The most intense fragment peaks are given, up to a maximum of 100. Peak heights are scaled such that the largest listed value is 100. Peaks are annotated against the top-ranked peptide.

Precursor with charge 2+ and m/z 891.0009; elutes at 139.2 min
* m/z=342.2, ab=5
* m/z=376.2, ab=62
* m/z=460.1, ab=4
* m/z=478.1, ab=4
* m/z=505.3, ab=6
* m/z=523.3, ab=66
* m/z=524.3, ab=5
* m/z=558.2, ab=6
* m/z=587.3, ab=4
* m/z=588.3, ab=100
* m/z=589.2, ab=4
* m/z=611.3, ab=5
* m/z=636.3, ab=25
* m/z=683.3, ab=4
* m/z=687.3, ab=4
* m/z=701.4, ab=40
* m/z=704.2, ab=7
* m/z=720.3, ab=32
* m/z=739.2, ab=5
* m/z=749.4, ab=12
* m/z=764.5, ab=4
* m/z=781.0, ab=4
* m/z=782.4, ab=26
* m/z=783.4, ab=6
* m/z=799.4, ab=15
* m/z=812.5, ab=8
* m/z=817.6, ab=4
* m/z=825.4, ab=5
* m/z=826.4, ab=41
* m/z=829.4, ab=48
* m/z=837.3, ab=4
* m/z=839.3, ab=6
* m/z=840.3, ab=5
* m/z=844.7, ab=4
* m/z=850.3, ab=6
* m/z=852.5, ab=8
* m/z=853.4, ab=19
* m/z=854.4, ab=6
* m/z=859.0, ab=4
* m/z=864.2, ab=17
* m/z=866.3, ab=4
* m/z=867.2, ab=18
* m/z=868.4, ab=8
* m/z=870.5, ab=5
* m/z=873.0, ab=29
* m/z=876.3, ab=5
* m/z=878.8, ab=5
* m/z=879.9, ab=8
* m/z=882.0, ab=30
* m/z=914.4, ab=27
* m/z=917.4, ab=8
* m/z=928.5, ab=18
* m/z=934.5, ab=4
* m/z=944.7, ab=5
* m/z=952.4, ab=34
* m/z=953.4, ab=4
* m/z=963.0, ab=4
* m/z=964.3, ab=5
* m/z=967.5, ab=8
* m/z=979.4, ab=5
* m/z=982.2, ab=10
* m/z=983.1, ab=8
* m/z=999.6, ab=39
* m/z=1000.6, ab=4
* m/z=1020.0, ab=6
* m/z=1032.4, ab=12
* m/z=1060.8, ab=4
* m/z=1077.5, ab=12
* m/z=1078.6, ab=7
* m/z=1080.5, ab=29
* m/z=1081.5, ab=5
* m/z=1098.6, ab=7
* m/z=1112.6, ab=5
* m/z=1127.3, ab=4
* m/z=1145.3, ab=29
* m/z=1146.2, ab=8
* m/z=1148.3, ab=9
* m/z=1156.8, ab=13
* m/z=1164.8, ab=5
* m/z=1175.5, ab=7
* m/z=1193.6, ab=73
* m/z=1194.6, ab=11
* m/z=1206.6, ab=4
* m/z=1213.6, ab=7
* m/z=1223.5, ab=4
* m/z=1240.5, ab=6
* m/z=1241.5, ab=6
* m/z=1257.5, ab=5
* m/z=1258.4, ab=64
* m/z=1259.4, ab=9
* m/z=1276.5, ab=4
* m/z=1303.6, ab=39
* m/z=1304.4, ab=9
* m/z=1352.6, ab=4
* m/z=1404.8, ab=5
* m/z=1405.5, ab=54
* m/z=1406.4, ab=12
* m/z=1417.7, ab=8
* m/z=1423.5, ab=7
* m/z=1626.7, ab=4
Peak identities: 588.3 = y3 | 1193.6 = b11 | 376.2 = y1 | 829.4 = y5 | 701.4 = y4 | 999.6 = y7 | 952.4 = b9 | 720.3 = y11^2 | 882.0 = precursor-H2O^2 | 1080.5 = b10 | 782.4 = b7 | 853.4 = b8 | 928.5 = y6 | 1194.6 = b11+i | 812.5 = y5-NH3 | 1098.6 = y8 | 1213.6 = y9 | 783.4 = b7+i | 854.4 = b8+i | 1081.5 = b10+i | 342.2 = b3 | 589.2 = y3+i | 1000.6 = y7+i | 683.3 = b6 | 934.5 = b9-H2O | 953.4 = b9+i
Best candidate: LLDPEDVAVQLPDK[TMT6plex]
Confidence: 0.99
Modified residues: a TMT 6/10/11-plex tag on K14; Intensity explained: 44%; Protein: Utrophin (UTRN, P46939); Position in protein: 227-240

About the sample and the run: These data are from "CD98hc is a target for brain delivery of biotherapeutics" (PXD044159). Sample species: Homo sapiens. Peptides were produced with trypsin as the protease. Run on Orbitrap Fusion, fragmented with CID. Low-resolution MS/MS; allow 0.5 m/z on fragment masses.